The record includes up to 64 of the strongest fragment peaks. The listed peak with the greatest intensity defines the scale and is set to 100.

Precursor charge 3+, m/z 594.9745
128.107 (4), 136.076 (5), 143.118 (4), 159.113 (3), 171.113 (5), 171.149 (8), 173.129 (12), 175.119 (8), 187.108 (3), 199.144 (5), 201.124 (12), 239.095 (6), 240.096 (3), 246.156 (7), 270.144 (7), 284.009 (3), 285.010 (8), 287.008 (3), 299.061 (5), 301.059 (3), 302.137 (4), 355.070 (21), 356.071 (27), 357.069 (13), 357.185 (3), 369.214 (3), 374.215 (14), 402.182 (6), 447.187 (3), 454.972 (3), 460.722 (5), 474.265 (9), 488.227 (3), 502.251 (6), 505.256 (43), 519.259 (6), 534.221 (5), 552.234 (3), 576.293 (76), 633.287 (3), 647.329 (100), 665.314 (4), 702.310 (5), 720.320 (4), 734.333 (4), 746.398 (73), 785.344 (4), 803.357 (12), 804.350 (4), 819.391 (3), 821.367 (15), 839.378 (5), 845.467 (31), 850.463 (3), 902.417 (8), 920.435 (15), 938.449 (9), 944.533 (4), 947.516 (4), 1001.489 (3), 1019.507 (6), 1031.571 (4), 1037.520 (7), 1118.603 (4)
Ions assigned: 175.12 y1 +R; 246.16 y2 +A; 374.22 y3 +Q; 505.26 y4 +M; 576.29 y5 +A; 647.33 y6 +A; 746.40 y7 +V; 845.47 y8 +V; 944.53 y9 +V; 1031.57 y10 +S; 1118.60 y11 +S; 201.12 b2 +VT; 502.25 b5 +SVD; 665.31 b6 +Y; 839.38 b8 +SS; 938.45 b9 +V; 1037.52 b10 +V; 357.19 y3-NH3; 488.23 y4-NH3; 270.14 b3-H2O; 369.21 b4-H2O; 734.33 b7-H2O; 821.37 b8-H2O; 920.44 b9-H2O; 1019.51 b10-H2O; 173.13 a2; 143.12 int. VA-CO; 159.11 int. SV-CO; 171.11 int. VA; 171.15 int. VV-CO; 187.11 int. SV; 199.14 int. VV; 302.14 int. SVD; 402.18 int. AAMQ; 136.08 imm(Y)
Best match: VTSVDYSSVVVAAMQAR [99%]
PTMs: none
Molecular formula: C76H127N21O26S
Calculated mass: 1781.8982 Da
Error: +2.0 ppm
Bonds covered: 13 of 16
Neutral mass: 1781.902 Da

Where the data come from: This sample is of Homo sapiens origin. Peptides were fragmented with HCD.